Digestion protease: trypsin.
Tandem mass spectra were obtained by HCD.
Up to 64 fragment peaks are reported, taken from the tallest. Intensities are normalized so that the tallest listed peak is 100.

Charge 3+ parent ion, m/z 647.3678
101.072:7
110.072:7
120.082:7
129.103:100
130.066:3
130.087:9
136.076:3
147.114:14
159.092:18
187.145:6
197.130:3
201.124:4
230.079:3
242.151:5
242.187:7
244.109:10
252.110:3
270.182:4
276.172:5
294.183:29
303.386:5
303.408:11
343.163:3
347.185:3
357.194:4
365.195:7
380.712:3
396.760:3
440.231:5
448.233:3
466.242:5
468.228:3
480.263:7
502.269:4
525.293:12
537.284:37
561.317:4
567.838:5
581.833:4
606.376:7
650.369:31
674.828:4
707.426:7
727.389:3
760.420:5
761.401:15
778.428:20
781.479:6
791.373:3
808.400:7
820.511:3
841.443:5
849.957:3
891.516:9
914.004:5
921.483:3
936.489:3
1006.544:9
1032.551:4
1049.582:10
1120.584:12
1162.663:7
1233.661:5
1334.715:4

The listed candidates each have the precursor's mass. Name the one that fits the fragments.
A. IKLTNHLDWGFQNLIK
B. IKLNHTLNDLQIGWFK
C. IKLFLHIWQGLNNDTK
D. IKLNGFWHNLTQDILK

Option: B; peptide: IKLNHTLNDLQIGWFK. Looking at matched b and y ions, we get 11 for A, 21 for B, 4 for C and 5 for D.

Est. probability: 99%
Annotation: 101.072 (immonium Q); 110.072 (immonium H); 120.082 (immonium F); 129.103 (y1-H2O); 130.087 (y1-NH3); 147.114 (y1); 159.092 (immonium W); 230.079 (internal ND); 242.151 (internal LQ); 242.187 (b2); 244.109 (internal GW); 252.110 (internal NH); 276.172 (y2-H2O); 294.183 (y2); 343.163 (internal LND); 357.194 (internal IGW); 365.195 (internal LNH); 466.242 (internal LNHT); 480.263 (y3); 525.293 (b9^2); 537.284 (y4); 581.833 (b10^2); 606.376 (b5); 650.369 (y5); 707.426 (b6); 727.389 (y12-H2O^2); 761.401 (y6-NH3); 778.428 (y6); 820.511 (b7); 841.443 (y14-NH3^2); 849.957 (y14^2); 891.516 (y7); 914.004 (y15^2); 1006.544 (y8); 1032.551 (b9-NH3); 1049.582 (b9); 1120.584 (y9); 1162.663 (b10); 1233.661 (y10); 1334.715 (y11)